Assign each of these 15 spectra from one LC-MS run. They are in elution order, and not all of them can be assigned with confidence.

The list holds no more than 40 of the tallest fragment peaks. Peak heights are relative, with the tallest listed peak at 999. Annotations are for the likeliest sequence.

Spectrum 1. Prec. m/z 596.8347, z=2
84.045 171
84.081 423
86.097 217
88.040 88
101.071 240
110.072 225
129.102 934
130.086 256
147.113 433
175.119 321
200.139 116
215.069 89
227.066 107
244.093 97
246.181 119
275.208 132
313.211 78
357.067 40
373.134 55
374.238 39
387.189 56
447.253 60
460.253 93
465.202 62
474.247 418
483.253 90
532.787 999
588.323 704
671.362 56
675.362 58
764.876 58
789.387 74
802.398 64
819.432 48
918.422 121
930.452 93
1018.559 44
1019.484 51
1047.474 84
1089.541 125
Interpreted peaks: 147.113: y(1)+ +K | 246.181: y(2)+ +V | 374.238: y(3)+ +Q | 313.211: b(2)+ +RR | 819.432: b(6)+ | 474.247: b(7)++ +Q | 129.102: y(1)-H2O+ | 130.086: y(1)-NH3+ | 1018.559: y(8)-H2O+ | 671.362: b(5)-NH3+ | 802.398: b(6)-NH3+ | 930.452: b(7)-NH3+ | 588.323: precursor-NH3++ | 84.045: Imm-E-H2O | 84.081: Imm-K-NH3 | 101.071: Imm-Q
Top hit: RREFVMQVK, high, 99%

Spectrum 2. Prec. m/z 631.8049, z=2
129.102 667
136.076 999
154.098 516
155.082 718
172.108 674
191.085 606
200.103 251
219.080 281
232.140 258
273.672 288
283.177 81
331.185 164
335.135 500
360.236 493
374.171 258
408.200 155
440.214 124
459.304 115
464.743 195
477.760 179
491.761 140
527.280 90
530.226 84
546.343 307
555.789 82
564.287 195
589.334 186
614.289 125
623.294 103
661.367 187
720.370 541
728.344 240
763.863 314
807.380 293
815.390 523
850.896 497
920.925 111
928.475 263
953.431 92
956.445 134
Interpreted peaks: 564.287: y(5)+ | 815.390: y(8)+ +GGH | 408.200: y(8)++ | 928.475: y(9)+ +L | 464.743: y(9)++ | 335.135: b(3)+ +NGY | 623.294: precursor-NH3++ | 136.076: Imm-Y
Top hit: NGYLGGHGFNAR, fairly high, 90%

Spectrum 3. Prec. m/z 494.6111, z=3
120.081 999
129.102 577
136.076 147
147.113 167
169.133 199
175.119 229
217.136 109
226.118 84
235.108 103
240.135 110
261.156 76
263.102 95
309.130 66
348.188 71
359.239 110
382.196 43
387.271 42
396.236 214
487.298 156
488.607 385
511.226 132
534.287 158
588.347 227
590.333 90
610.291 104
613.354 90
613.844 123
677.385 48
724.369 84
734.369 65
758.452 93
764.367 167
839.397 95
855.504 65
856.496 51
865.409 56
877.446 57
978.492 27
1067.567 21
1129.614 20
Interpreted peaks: 175.119: y(1)+ +R | 359.239: y(3)+ +AL | 487.298: y(4)+ +Q | 588.347: y(5)+ +T | 758.452: y(7)+ +GL | 855.504: y(8)+ +P | 613.354: y(11)++ +DRV | 677.385: y(12)++ +Q | 724.369: b(6)+ | 511.226: b(4)-NH3+ | 610.291: b(5)-NH3+ | 764.367: b(7)-NH3+ | 382.196: b(7)-H2O++ | 877.446: b(8)-NH3+ | 978.492: b(9)-NH3+ | 488.607: precursor-H2O+++
Top hit: QQDRVPGLTQALR, high, 99%

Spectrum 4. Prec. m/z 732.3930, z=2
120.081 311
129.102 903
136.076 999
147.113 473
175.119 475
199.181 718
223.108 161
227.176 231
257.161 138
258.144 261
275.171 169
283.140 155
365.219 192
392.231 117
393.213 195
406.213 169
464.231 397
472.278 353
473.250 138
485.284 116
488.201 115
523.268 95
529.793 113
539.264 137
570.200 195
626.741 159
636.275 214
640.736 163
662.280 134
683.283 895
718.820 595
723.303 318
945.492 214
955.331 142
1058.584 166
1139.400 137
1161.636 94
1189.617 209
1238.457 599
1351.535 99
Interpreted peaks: 147.113: y(1)+ +K | 275.171: y(2)+ +Q | 406.213: y(3)+ +M | 945.492: b(8)+ | 473.250: b(8)++ | 1058.584: b(9)+ +L | 529.793: b(9)++ | 1189.617: b(10)+ +M | 129.102: y(1)-H2O+ | 257.161: y(2)-H2O+ | 258.144: y(2)-NH3+ | 120.081: Imm-F
Top hit: NGRQFLTQLMQK, fairly high, 90%

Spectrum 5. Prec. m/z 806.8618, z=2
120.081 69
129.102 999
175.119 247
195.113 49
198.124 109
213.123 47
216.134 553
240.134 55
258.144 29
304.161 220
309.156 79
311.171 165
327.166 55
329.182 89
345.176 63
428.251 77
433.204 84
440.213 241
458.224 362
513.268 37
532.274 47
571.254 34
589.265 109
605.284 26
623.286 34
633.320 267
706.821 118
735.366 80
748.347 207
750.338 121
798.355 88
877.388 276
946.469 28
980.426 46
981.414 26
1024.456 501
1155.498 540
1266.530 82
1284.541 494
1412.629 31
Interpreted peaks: 175.119: y(1)+ +R | 304.161: y(2)+ +E | 433.204: y(3)+ +E | 532.274: y(4)+ +V | 633.320: y(5)+ +T | 748.347: y(6)+ +D | 877.388: y(7)+ +E | 1024.456: y(8)+ +F | 1155.498: y(9)+ +M | 1284.541: y(10)+ +E | 1412.629: y(11)+ +K | 706.821: y(11)++ | 750.338: y(12)++ +S | 329.182: b(3)+ +[Acetyl]-ASK | 458.224: b(4)+ +E | 589.265: b(5)+ +M | 1266.530: y(10)-H2O+ | 311.171: b(3)-H2O+ | 440.213: b(4)-H2O+ | 571.254: b(5)-H2O+ | 798.355: precursor-NH3++ | 198.124: internal SK-H2O | 216.134: internal SK | 240.134: internal KE-H2O | 258.144: internal KE | 327.166: internal SKE-H2O | 345.176: internal SKE | 120.081: Imm-F
Top hit: [Acetyl]-ASKEMFEDTVEER, high, 99%

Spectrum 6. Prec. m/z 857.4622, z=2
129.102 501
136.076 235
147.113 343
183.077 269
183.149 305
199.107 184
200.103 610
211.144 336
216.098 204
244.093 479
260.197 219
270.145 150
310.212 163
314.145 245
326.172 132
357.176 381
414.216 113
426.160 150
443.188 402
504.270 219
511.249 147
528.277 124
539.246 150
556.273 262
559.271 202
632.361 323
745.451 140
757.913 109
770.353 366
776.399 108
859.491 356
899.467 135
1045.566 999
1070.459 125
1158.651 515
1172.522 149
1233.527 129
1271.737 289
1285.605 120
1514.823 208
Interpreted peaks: 147.113: y(1)+ +K | 260.197: y(2)+ +L | 504.270: y(4)+ +DE | 632.361: y(5)+ +K | 745.451: y(6)+ +I | 859.491: y(7)+ +N | 1045.566: y(8)+ +W | 1158.651: y(9)+ +I | 1271.737: y(10)+ +L | 1514.823: y(12)+ +NE | 757.913: y(12)++ | 200.103: b(2)+ +AQ | 314.145: b(3)+ +N | 443.188: b(4)+ +E | 556.273: b(5)+ +L | 129.102: y(1)-H2O+ | 183.077: b(2)-NH3+ | 426.160: b(4)-NH3+ | 539.246: b(5)-NH3+ | 528.277: a(5)+ | 216.098: internal NE-CO | 244.093: internal NE | 357.176: internal NEL | 414.216: internal IWN
Top hit: AQNELIWNIKDELK, high, 99%

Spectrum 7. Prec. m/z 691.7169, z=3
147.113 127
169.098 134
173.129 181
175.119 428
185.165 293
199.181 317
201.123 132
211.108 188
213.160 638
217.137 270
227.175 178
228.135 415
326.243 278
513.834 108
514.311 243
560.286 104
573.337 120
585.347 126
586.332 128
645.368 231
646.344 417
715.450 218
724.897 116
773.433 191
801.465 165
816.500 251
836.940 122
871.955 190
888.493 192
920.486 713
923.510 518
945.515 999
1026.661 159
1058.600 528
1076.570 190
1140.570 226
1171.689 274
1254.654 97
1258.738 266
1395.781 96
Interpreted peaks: 147.113: y(1)+ +K | 715.450: y(6)+ | 816.500: y(7)+ +T | 1058.600: y(9)+ +LE | 1171.689: y(10)+ +L | 1258.738: y(11)+ +S | 1395.781: y(12)+ +H | 923.510: y(16)++ | 228.135: b(2)+ +VQ | 211.108: b(2)-NH3+
Top hit: VQSSYLHSLLETGELLRK, fairly high, 90%
Probably mixed in: VIIIGSGVSGLAAAR, 2+, precursor 692.42. Ions: 175.119: y(1)+ | 213.160: b(2)+ | 326.243: b(3)+ | 645.368: y(7)+ | 801.465: y(9)+ | 888.493: y(10)+ | 945.515: y(11)+

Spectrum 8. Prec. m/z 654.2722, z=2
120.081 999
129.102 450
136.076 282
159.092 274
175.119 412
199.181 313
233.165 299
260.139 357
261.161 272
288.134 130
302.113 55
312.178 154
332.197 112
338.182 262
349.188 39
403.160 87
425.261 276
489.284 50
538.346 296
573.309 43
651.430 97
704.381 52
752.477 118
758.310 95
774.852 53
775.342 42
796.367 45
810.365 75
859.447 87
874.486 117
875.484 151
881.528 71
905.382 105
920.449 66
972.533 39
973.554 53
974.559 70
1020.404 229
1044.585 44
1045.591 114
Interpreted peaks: 175.119: y(1)+ +R | 338.182: y(2)+ +Y | 758.310: y(6)+ | 905.382: y(7)+ +F | 1020.404: y(8)+ +D | 288.134: b(2)+ +TW | 403.160: b(3)+ +D | 260.139: a(2)+ | 302.113: internal WD | 120.081: Imm-F | 136.076: Imm-Y | 159.092: Imm-W
Top hit: TWDFSMSDYR, high, 99%

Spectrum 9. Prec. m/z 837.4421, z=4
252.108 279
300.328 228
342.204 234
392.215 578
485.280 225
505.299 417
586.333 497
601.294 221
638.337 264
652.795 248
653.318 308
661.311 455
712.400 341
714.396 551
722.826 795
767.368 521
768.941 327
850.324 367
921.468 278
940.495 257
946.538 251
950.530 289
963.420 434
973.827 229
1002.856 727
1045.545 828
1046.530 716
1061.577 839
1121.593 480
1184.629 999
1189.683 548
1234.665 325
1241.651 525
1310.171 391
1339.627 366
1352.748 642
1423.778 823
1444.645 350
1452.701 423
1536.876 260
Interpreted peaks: 392.215: y(4)+ | 505.299: y(5)+ +I | 1189.683: y(11)+ | 1352.748: y(12)+ +Y | 1423.778: y(13)+ +A | 712.400: y(13)++ | 1536.876: y(14)+ +I | 768.941: y(14)++ | 950.530: y(17)++ +SYL | 1184.629: y(21)++ | 1241.651: y(22)++ +N | 1310.171: y(23)++ +H | 940.495: y(25)+++ +TV | 1045.545: y(28)+++ +ESV | 342.204: b(3)+ +VLE | 252.108: internal HN
Top hit: VLESVTVHNPENQSYLIAYKDSQLIISSAK, fairly high, 90%

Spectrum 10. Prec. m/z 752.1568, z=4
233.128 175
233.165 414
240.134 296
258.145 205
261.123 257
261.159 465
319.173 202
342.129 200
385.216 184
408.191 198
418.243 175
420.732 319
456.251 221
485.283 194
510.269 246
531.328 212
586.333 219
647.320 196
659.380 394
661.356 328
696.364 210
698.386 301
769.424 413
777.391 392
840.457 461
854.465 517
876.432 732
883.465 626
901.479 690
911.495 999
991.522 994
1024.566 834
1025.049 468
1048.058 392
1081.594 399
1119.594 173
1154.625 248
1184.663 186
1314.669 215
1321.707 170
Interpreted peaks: 319.173: y(3)+ +GSR | 418.243: y(4)+ +V | 531.328: y(5)+ +L | 659.380: y(6)+ +Q | 1184.663: y(10)+ | 1321.707: y(11)+ +H | 661.356: y(11)++ | 991.522: y(16)++ | 1048.058: y(17)++ +L | 1154.625: y(20)++ +AAA | 385.216: b(3)+ +KQQ | 698.386: b(6)+ +ELA | 769.424: b(7)+ +A | 840.457: b(8)+ +A | 420.732: b(8)++ | 911.495: b(9)+ +A | 456.251: b(9)++ | 1024.566: b(10)+ +L | 696.364: b(18)+++ | 901.479: y(15)-NH3++ | 240.134: b(2)-NH3+ | 233.165: internal FL-CO | 261.159: internal FL
Top hit: KQQELAAAALYQQLQHQHFLQLVGSR, high, 99%

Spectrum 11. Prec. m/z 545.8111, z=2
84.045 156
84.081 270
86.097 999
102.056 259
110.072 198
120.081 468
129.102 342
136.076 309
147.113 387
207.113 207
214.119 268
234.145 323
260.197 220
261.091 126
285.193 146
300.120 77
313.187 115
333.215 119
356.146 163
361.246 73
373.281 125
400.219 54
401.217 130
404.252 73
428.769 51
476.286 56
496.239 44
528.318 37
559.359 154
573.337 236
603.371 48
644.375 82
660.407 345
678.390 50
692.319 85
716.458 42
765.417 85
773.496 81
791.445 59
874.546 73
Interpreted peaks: 147.113: y(1)+ +K | 260.197: y(2)+ +L | 373.281: y(3)+ +L | 559.359: y(4)+ +W | 660.407: y(5)+ +T | 773.496: y(6)+ +L | 874.546: y(7)+ +T | 129.102: y(1)-H2O+ | 428.769: y(7)-H2O++ | 300.120: b(3)-H2O+ | 102.056: a(1)+ | 401.217: internal LTW | 84.045: Imm-E-H2O | 84.081: Imm-K-NH3 | 86.097: Imm-L/I
Top hit: ESTLTWLLK, high, 99%

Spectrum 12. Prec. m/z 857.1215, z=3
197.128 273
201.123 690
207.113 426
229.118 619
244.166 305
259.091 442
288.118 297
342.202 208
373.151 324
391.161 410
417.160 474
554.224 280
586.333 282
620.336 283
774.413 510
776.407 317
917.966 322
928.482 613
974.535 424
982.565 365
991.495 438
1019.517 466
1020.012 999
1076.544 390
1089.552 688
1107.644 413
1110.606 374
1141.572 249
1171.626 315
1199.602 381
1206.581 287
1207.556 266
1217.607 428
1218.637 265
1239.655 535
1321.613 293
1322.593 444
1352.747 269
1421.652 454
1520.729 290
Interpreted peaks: 774.413: y(6)+ | 974.535: y(8)+ +SL | 1089.552: y(9)+ +D | 1217.607: y(10)+ +Q | 229.118: b(2)+ +VE | 342.202: b(3)+ +L | 982.565: b(8)+ | 1110.606: b(9)+ +Q | 1239.655: b(10)+ +E | 620.336: b(10)++ | 1352.747: b(11)+ +L | 1199.602: y(10)-H2O+ | 201.123: a(2)+
Top hit: VELLERELQELQDSLNVEREK, fairly high, 90%

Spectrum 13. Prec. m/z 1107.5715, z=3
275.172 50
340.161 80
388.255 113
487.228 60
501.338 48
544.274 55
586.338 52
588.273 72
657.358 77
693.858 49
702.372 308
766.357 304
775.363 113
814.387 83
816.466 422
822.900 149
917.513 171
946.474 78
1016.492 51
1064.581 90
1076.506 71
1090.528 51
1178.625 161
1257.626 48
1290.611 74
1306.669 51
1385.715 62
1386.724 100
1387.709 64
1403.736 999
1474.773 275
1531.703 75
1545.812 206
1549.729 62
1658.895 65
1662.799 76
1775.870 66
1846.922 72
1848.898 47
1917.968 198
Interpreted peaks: 275.172: y(2)+ +QK | 388.255: y(3)+ +L | 501.338: y(4)+ +I | 816.466: y(7)+ +PSM | 917.513: y(8)+ +T | 1064.581: y(9)+ +F | 1178.625: y(10)+ +N | 1403.736: y(12)+ +PQ | 702.372: y(12)++ | 1474.773: y(13)+ +A | 1545.812: y(14)+ +A | 1658.895: y(15)+ +I | 544.274: b(5)+ | 657.358: b(6)+ +L | 946.474: b(9)+ +TGM | 1290.611: b(12)+ +NET | 1549.729: b(15)+ +SAT | 775.363: b(15)++ | 1662.799: b(16)+ +L | 1846.922: b(18)+ +IA | 1917.968: b(19)+ +A | 1385.715: y(12)-H2O+ | 693.858: y(12)-NH3++ | 1531.703: b(15)-H2O+ | 766.357: b(15)-H2O++ | 822.900: b(16)-H2O++ | 340.161: internal PQN | 487.228: internal PQNF | 1386.724: y(12)-H2O+ isotope
Top hit: KEQGTLTGMNETSATLIAAPQNFTPSMILQK, high, 99%

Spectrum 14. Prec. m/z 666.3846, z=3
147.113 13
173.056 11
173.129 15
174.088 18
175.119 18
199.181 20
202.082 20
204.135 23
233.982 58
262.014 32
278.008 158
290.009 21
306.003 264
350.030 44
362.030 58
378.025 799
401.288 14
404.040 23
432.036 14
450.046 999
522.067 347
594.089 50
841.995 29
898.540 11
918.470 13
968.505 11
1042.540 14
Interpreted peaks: 147.113: y(1)+ +K | 204.135: y(2)+ +G | 841.995: y(15)++ | 898.540: y(16)++ +L | 202.082: b(2)+ +NS | 174.088: a(2)+
Top hit: NSLSDLNIDRINLVILGK, low, 60%

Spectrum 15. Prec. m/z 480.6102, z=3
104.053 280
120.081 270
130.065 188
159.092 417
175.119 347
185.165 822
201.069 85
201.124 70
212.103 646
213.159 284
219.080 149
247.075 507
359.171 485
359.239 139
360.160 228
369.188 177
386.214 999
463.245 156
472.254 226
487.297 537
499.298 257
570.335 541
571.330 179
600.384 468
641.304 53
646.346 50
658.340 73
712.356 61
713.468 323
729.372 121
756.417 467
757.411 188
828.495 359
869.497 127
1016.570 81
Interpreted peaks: 175.119: y(1)+ +R | 386.214: y(3)+ +PN | 499.298: y(4)+ +I | 570.335: y(5)+ +A | 756.417: y(6)+ +W | 869.497: y(7)+ +L | 1016.570: y(8)+ +F | 213.159: b(2)+ +LV | 571.330: b(5)+ +PNF | 369.188: y(3)-NH3+ | 185.165: a(2)+ | 212.103: internal PN | 359.171: internal PNF | 472.254: internal PNFL | 729.372: internal PNFLWA | 120.081: Imm-F | 159.092: Imm-W
Top hit: LVPNFLWAIPNR, high, 99%

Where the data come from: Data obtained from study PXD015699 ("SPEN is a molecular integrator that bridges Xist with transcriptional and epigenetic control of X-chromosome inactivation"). Species sampled: Mus musculus. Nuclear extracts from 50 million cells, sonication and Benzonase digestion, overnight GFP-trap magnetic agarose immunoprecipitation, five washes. Sample conditions: material: nuclear extract; extract: GFP-trap immunoprecipitate. Proteins were digested with trypsin. Fragmentation: HCD; instrument: Q Exactive HF-X.